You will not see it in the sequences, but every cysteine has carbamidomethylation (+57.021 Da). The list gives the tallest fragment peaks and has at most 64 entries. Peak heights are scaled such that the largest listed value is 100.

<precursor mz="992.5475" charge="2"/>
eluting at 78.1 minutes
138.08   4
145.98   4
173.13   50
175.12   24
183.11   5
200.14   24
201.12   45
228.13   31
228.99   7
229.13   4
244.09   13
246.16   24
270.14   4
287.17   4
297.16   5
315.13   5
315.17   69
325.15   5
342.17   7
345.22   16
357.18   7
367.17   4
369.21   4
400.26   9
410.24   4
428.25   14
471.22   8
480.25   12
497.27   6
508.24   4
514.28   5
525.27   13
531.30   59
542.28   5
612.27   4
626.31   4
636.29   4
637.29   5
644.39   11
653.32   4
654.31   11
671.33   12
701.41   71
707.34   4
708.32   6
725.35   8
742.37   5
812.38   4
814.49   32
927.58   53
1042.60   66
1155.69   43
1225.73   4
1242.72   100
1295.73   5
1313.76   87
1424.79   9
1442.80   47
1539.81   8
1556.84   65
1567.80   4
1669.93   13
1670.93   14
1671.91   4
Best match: SLNLNEASLDLLGIWVAR (99%)
Chemical formula: C89H146N24O27 | Precursor mass error: +0.8 ppm | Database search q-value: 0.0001 | Observed mass: 1983.080 Da | Stretches of unproven order: S1-L2
Identified fragments: y11 at 1242.72; y12 at 1313.76; y6 at 701.41; b3 at 315.17; y9 at 1042.60; y14 at 1556.84; y4 at 531.30; y8 at 927.58; a2 at 173.13; y13 at 1442.80; b2 at 201.12; y10 at 1155.69; y7 at 814.49; int. LN at 228.13; y1 at 175.12; int. LN-CO at 200.14; y2 at 246.16; y3 at 345.22; y15 isotope at 1670.93; b4 at 428.25; b5-NH3 at 525.27; int. NE at 244.09; y15 at 1669.93; b6 at 671.33; b6-NH3 at 654.31; y5 at 644.39; a4 at 400.26; y13-H2O at 1424.79; y14-NH3 at 1539.81; int. NLNE at 471.22; b7-NH3 at 725.35; int. NLN at 342.17; int. NEA at 315.13; b3-H2O at 297.16; y4-NH3 at 514.28; b7 at 742.37; b2-H2O at 183.11; b8-NH3 at 812.38; b6-H2O at 653.32; a3 at 287.17; b4-H2O at 410.24

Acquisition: Experimental condition: organism: Metallosphaera javensis; material: whole cells; treatment: none (host monoculture). Proteins were subjected to digestion with trypsin. Recorded with HCD fragmentation (instrument: Orbitrap Exploris 480).